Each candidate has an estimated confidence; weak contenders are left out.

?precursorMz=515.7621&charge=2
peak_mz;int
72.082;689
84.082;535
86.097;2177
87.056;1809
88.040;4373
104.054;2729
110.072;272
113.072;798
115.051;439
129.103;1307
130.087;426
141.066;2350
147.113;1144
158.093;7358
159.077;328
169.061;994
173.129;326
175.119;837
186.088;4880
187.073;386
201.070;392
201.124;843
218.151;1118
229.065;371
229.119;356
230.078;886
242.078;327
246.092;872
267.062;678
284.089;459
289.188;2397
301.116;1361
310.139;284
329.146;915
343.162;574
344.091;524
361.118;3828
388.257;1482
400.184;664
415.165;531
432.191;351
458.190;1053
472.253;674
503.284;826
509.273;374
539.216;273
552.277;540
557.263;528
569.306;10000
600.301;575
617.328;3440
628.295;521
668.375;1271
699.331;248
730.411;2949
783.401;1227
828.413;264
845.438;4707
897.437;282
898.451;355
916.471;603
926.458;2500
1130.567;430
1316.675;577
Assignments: 147.113 -> y1, 218.151 -> y2, 289.188 -> y3, 388.257 -> y4, 503.284 -> y5, 617.328 -> y6, 730.411 -> y7, 845.438 -> y8, 916.471 -> y9, 186.088 -> b2, 301.116 -> b3, 129.103 -> y1-18, 130.087 -> y1-17, 201.124 -> y2-17, 600.301 -> y6-17, 828.413 -> y8-17, 169.061 -> b2-17, 284.089 -> b3-17, 87.056 -> a1, 158.093 -> a2, 159.077 -> int AD-28, 187.073 -> int AD, 229.119 -> int DI, 230.078 -> int ND, 329.146 -> int NDV, 343.162 -> int DIN, 400.184 -> int NDVA, 458.190 -> int DIND, 72.082 -> Imm-V, 84.082 -> Imm-K-17, 86.097 -> Imm-L/I, 88.040 -> Imm-D
Hits:
#1 NADINDVAAK (confidence 99%)
Modified residues: none
Calculated monoisotopic mass: 1029.5091 Da
Precursor error: +0.5 ppm
Intensity explained: 59%
Bonds covered: 9 of 9
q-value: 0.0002
Observed mass: 1029.510 Da
Order taken from the database: none

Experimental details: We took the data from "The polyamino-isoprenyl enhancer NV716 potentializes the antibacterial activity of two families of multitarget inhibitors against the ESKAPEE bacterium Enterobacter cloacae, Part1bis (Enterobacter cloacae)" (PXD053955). The sample was obtained from Enterobacter cloacae. Sample details: strain: ATCC 23355; material: cell lysate; extract: streptavidin enrichment of click-labelled proteins. Enzyme used for proteolysis: trypsin. The instrument was Q Exactive Plus. Multiply charged fragments may be listed at their singly charged m/z, since the data were charge-deconvoluted.